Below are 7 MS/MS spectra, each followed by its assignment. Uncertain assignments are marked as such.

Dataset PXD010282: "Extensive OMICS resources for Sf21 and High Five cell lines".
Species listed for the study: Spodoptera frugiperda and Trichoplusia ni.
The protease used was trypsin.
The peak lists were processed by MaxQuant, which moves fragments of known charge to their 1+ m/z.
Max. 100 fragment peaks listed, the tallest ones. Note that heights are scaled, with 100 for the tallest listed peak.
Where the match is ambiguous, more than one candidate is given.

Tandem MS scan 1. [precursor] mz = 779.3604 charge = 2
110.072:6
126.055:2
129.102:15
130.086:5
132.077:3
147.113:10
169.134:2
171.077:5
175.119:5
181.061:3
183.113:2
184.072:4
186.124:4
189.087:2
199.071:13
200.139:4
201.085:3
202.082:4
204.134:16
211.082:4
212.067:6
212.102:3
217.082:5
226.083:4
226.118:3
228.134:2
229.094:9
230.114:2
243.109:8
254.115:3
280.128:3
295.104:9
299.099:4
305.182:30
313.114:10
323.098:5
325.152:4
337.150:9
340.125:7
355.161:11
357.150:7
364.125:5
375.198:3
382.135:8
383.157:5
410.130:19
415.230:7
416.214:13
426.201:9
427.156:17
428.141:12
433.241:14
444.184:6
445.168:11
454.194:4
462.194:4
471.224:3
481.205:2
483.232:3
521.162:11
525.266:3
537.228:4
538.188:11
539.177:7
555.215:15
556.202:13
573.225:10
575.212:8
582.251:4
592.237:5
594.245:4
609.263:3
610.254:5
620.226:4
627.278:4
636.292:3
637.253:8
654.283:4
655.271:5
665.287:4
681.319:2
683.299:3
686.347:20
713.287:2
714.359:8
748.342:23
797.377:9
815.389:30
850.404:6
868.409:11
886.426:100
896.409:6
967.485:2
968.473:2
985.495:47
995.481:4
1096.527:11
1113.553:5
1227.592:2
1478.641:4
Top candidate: ESNNQVAEN[Ammonia-loss]GVQTGK
Est. probability: 70%
Alternatives: none close
Observed mass: 1556.706 Da
Fragment ions: 129.10 y1-H2O+, 130.09 y1-NH3+, 147.11 y1+, 184.07 int. SN-H2O, 186.12 y2-H2O+, 189.09 a2+, 199.07 b2-H2O+, 200.14 int. QV-CO, 201.09 int. AE, 202.08 int. SN, 204.13 y2+, 212.10 int. QT-H2O, 217.08 b2+, 228.13 int. QV, 229.09 int. NN, 230.11 int. QT, 243.11 int. NQ, 254.12 int. N[Ammonia-loss]GV, 305.18 y3+, 313.11 b3-H2O+, 357.15 int. NNQ, 383.16 int. EN[Ammonia-loss]GV, 415.23 y4-H2O+, 416.21 y4-NH3+, 427.16 b4-H2O+, 428.14 b4-NH3+, 433.24 y4+, 444.18 int. SNNQ, 445.17 b4+, 555.22 b5-H2O+, 556.20 b5-NH3+, 573.23 b5+, 654.28 b6-H2O+, 655.27 b6-NH3+, 686.35 y7+, 797.38 y8-H2O+, 815.39 y8+, 868.41 y9-H2O+, 886.43 y9+, 967.49 y10-H2O+, 968.47 y10-NH3+, 985.50 y10+, 1096.53 y11-NH3+, 1113.55 y11+, 1227.59 y12+

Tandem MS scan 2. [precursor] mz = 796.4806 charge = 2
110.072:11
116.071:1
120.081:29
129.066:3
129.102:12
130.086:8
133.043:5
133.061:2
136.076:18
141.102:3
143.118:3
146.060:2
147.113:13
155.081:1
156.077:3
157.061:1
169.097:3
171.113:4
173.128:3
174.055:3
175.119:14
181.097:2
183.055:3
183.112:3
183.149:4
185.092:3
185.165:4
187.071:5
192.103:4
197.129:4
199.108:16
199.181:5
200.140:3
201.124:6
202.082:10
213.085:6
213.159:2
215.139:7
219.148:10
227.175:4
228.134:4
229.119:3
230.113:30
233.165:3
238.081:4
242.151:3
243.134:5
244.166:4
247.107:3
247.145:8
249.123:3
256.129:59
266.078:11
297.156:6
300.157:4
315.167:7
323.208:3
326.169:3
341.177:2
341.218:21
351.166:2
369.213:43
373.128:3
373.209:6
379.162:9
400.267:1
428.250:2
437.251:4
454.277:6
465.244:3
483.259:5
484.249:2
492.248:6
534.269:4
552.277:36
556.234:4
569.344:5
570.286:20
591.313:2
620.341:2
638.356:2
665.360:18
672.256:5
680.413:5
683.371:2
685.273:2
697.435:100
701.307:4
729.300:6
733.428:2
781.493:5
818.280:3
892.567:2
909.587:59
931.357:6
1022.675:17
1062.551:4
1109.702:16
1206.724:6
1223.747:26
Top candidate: [Formyl]-LGGINSILVPSLRPK
Est. probability: 90%
Alternatives: none close
Modified residues: formylation on the N-terminus; Observed mass: 1590.947 Da
Fragment ions: 129.10 y1-H2O+, 130.09 y1-NH3+, 147.11 y1+, 171.11 a2+, 173.13 int. SI-CO, 181.10 b2-H2O+, 183.11 int. SI-H2O, 185.09 int. PS, 185.17 int. LV-CO, 197.13 int. VP, 199.11 b2+, 199.18 int. IL-CO, 201.12 int. SI, 202.08 int. NS, 213.16 int. LV, 227.18 int. IL, 228.13 a3+, 244.17 y2+, 256.13 b3+, 297.16 int. INS-H2O, 315.17 int. INS, 341.22 a4+, 369.21 b4+, 400.27 y3+, 428.25 int. INSI, 454.28 int. PSLR, 465.24 b5-H2O+, 483.26 b5+, 552.28 b6-H2O+, 570.29 b6+, 665.36 b7-H2O+, 680.41 y6-NH3+, 683.37 b7+, 697.44 y6+, 892.57 y8-NH3+, 909.59 y8+, 1022.68 y9+, 1109.70 y10+, 1206.72 y11-NH3+, 1223.75 y11+

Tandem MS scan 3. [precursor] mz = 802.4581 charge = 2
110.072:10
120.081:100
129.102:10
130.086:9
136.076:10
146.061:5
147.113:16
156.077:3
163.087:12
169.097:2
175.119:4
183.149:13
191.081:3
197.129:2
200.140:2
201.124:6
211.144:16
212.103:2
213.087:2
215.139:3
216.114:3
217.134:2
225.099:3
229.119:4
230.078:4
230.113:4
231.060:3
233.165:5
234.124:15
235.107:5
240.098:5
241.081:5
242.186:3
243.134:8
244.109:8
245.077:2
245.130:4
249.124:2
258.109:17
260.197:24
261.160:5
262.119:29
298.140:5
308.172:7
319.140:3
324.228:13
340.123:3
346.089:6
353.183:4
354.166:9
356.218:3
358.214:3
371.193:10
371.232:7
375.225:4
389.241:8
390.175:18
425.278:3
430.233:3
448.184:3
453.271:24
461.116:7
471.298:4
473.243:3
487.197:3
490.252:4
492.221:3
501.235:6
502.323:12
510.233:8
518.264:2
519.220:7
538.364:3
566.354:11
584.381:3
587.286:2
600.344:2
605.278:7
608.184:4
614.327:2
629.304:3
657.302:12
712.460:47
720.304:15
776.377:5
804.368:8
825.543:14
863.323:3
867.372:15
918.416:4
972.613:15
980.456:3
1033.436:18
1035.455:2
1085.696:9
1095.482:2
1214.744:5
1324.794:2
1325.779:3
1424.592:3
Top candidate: AW[Trp->Kynurenin]QELFLPIIELK
Est. probability: 90%
Alternatives: none close
Modified residues: oxidation to kynurenine on W2; Observed mass: 1602.902 Da
Fragment ions: 120.08 immonium F, 129.10 y1-H2O+, 130.09 y1-NH3+, 147.11 y1+, 183.15 int. LP-CO, 211.14 int. LP, 215.14 int. EL-CO, 230.11 int. QE-CO, 233.17 int. LF-CO, 234.12 a2+, 240.10 int. QE-H2O, 242.19 y2-H2O+, 243.13 int. EL, 244.11 b2-H2O+, 258.11 int. QE, 260.20 y2+, 261.16 int. LF, 262.12 b2+, 319.14 int. W[Trp->Kynurenin]Q, 324.23 int. LPI, 353.18 int. QEL-H2O, 356.22 int. IIE, 358.21 int. FLP, 371.19 int. QEL, 371.23 y3-H2O+, 389.24 y3+, 390.18 b3+, 448.18 int. W[Trp->Kynurenin]QE, 453.27 int. PIIE, 471.30 int. LFLP, 502.32 y4+, 518.26 int. QELF, 519.22 b4+, 566.35 int. PIIEL, 712.46 y6+, 825.54 y7+, 972.61 y8+, 1085.70 y9+, 1214.74 y10+, 1324.79 y11-H2O+, 1325.78 y11-NH3+

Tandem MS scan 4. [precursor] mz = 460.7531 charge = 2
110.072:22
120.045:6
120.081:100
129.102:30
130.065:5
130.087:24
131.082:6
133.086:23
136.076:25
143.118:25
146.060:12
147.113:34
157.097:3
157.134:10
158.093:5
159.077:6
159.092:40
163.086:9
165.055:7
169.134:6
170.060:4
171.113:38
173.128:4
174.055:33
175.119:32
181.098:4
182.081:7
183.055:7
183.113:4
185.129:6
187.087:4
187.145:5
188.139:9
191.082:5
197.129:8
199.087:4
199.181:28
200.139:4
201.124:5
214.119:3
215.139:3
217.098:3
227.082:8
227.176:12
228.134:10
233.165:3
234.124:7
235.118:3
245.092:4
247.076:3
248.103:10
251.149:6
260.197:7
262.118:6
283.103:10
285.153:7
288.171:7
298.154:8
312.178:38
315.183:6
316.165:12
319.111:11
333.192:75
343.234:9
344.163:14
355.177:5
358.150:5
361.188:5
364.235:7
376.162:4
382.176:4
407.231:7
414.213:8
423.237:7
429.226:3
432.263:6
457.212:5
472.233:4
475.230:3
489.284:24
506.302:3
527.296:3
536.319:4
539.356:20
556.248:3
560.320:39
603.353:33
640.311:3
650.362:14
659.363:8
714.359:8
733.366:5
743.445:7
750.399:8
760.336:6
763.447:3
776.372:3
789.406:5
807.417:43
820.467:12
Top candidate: LGW[Trp->Kynurenin]AGVWK
Est. probability: 90%
Alternatives: none close
Modified residues: oxidation to kynurenine on W3; Observed mass: 919.492 Da
Fragment ions: 129.10 y1-H2O+, 130.09 y1-NH3+, 143.12 a2+, 147.11 y1+, 159.09 immonium W, 171.11 b2+, 228.13 int. AGV, 315.18 y2-H2O+, 316.17 y2-NH3+, 333.19 y2+, 361.19 b3+, 376.16 int. GW[Trp->Kynurenin]AG, 414.21 b4-H2O+, 432.26 y3+, 489.28 y4+, 560.32 y5+, 733.37 y6-NH3+, 750.40 y6+, 807.42 y7+

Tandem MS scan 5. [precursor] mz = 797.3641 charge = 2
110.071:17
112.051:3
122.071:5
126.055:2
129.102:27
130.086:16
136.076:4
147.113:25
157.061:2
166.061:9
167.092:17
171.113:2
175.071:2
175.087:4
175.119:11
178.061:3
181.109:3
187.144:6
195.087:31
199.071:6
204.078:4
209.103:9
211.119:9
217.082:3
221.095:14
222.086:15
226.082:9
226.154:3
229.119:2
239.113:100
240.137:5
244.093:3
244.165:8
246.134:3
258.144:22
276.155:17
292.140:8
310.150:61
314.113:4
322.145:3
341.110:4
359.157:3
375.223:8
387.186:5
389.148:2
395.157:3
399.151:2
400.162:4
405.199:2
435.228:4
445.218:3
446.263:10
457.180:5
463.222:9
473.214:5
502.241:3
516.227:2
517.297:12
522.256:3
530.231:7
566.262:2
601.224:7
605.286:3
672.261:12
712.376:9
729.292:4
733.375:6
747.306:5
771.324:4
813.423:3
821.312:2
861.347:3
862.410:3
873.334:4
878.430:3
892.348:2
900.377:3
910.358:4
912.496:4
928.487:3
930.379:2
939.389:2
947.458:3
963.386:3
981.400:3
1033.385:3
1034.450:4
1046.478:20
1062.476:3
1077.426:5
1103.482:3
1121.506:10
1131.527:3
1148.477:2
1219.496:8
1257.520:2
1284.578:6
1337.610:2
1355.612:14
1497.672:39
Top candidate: THAYGW[Oxidation]ESEAAVEK
Est. probability: 90%
Alternatives: none close
Modified residues: oxidation on W6; Observed mass: 1592.714 Da
Fragment ions: 110.07 immonium H, 129.10 y1-H2O+, 130.09 y1-NH3+, 136.08 immonium Y, 147.11 y1+, 171.11 int. AV, 181.11 int. HA-CO, 199.07 int. ES-H2O, 209.10 int. HA, 211.12 a2+, 217.08 int. ES, 229.12 int. VE, 239.11 b2+, 258.14 y2-H2O+, 276.16 y2+, 292.14 b3-H2O+, 310.15 b3+, 359.16 int. SEAA, 375.22 y3+, 389.15 int. GW[Oxidation]E, 445.22 a4+, 446.26 y4+, 473.21 b4+, 502.24 a5+, 517.30 y5+, 530.23 b5+, 733.38 y7+, 861.35 b7+, 862.41 y8+, 930.38 b8-H2O+, 1046.48 y9-H2O+, 1077.43 b9+, 1103.48 y10-H2O+, 1121.51 y10+, 1148.48 b10+, 1219.50 b11+, 1284.58 y11+, 1337.61 y12-H2O+, 1355.61 y12+

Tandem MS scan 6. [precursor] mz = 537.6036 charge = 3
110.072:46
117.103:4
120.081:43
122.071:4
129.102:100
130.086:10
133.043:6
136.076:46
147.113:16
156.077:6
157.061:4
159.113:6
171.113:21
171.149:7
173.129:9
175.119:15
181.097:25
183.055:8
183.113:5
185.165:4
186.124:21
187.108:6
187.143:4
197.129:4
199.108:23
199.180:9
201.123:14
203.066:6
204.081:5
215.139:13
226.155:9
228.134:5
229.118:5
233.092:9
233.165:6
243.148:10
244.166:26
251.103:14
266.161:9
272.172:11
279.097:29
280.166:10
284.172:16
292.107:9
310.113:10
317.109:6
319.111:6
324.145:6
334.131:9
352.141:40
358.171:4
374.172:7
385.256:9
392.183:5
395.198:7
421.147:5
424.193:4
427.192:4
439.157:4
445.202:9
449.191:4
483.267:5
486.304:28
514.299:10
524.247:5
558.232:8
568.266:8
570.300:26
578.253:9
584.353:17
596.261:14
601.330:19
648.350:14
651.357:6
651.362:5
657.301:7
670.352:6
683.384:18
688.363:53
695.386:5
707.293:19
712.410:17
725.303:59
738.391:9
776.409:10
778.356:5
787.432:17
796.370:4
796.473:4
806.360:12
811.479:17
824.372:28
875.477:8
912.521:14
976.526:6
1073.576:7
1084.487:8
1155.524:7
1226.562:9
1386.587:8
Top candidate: [Formyl]-HWPFEVVSDGGKPK
Est. probability: 85%
Alternatives: none close
Modified residues: formylation on the N-terminus; Observed mass: 1609.789 Da
Fragment ions: 110.07 immonium H, 120.08 immonium F, 129.10 y1-H2O+, 130.09 y1-NH3+, 147.11 y1+, 226.16 y2-H2O+, 244.17 y2+, 317.11 int. SDGG, 324.15 a2+, 334.13 b2-H2O+, 352.14 b2+, 358.17 int. DGGK, 374.17 int. PFE, 449.19 b3+, 486.30 y5+, 568.27 a4+, 578.25 b4-H2O+, 596.26 b4+, 601.33 y6+, 670.35 y7-H2O+, 688.36 y7+, 707.29 b5-H2O+, 725.30 b5+, 787.43 y8+, 806.36 b6-H2O+, 824.37 b6+

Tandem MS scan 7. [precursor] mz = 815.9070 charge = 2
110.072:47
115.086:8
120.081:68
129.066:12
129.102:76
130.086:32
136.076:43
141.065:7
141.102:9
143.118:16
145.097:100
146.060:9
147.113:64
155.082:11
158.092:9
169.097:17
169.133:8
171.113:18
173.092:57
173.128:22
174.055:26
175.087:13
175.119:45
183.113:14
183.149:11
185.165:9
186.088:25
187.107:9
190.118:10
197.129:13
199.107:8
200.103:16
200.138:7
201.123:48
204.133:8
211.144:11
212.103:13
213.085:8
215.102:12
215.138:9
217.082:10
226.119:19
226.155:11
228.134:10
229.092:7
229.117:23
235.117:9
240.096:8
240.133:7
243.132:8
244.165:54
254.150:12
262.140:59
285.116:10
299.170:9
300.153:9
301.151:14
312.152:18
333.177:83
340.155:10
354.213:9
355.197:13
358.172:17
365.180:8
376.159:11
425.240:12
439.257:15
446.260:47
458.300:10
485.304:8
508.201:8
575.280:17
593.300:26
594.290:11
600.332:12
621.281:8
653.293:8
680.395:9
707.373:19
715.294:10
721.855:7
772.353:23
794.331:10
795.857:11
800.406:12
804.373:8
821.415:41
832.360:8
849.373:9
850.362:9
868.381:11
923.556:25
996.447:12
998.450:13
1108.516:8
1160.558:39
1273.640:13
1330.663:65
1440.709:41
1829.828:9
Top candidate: TAQGLN[Ammonia-loss]ELNNFLADK
Est. probability: 70%
Alternatives: none close
Observed mass: 1629.799 Da
Fragment ions: 120.08 immonium F, 129.10 y1-H2O+, 130.09 y1-NH3+, 145.10 a2+, 147.11 y1+, 155.08 b2-H2O+, 173.09 b2+, 262.14 y2+, 299.17 int. QGL, 300.15 int. LAD, 301.15 b3+, 333.18 y3+, 358.17 b4+, 376.16 int. NNF, 446.26 y4+, 707.37 y6+, 821.42 y7+, 1160.56 y10+, 1273.64 y11+, 1330.66 y12+, 1440.71 y13-H2O+